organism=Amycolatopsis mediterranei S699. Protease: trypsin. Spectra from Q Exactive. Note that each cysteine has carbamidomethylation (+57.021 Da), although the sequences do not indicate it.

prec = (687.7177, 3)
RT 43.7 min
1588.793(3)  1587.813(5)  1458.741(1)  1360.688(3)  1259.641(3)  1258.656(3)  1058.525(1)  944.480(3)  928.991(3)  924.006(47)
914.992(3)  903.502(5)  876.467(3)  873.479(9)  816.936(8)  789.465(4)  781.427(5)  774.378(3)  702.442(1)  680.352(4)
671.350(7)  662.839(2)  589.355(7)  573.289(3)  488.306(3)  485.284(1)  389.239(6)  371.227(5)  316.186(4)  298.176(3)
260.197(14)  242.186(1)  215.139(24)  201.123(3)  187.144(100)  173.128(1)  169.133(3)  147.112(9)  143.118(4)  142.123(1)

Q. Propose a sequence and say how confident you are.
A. TLTLNRPQAYNSLTVELK
How sure: high

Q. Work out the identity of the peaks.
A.
187.144: a2
924.006: y16 2+
215.139: b2
260.197: y2
147.112: y1
873.479: y15 2+
816.936: y14 2+
671.350: b12-H2O 2+
589.355: y5
389.239: y3
371.227: y3-H2O
903.502: y8
789.465: y7
316.186: b3
680.352: b12 2+
488.306: y4
298.176: b3-H2O
201.123: internal-SL
914.992: y16-H2O 2+
173.128: internal-SL-CO
485.284: internal-TLNR
702.442: y6
242.186: y2-H2O

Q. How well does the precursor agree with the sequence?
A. Theoretical m/z = 687.7161, thus error = +2.3 ppm.

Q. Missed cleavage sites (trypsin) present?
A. No site was missed.

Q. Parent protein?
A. Enoyl-CoA hydratase (RAM_05390, A0A9R0U6J1), residues 17 to 34.